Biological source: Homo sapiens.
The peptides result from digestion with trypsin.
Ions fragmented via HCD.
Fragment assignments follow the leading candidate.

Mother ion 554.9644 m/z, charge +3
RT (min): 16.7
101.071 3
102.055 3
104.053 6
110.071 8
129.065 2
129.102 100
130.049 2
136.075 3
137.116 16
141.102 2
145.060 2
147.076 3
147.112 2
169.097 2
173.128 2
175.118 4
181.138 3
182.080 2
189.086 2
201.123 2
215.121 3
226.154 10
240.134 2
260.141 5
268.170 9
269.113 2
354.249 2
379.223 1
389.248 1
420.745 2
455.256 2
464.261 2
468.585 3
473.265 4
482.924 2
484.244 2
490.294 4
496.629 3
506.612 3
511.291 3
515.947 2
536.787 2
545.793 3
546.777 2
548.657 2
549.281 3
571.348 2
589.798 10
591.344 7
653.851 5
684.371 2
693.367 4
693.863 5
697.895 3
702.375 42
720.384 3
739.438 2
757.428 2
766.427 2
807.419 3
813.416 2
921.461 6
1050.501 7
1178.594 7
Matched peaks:
imm(E) 102.055
imm(M) 104.053
y1+ 175.118
b2+ 260.141
internal KPK 354.249
y3+ 389.248
y12+++ 468.585
y4-NH3+ 473.265
y4+ 490.294
y10++ 589.798
y5+ 591.344
y11++ 653.851
y12-H2O++ 693.367
y12-NH3++ 693.863
y12++ 702.375
y6+ 720.384
y13++ 766.427
y7+ 807.419
y8+ 921.461
y9+ 1050.501
y10+ 1178.594
Proposed sequence: MKPKKENSETTLTR - 99%
PTMs: none; Chemical formula: C69H123N21O24S; Mass error: -3.4 ppm; Matched intensity: 37%; Bond coverage: 12 of 13; From protein: Ladinin-1 (LAD1, O00515); Taxon: Homo sapiens; Observed mass: 1661.871 Da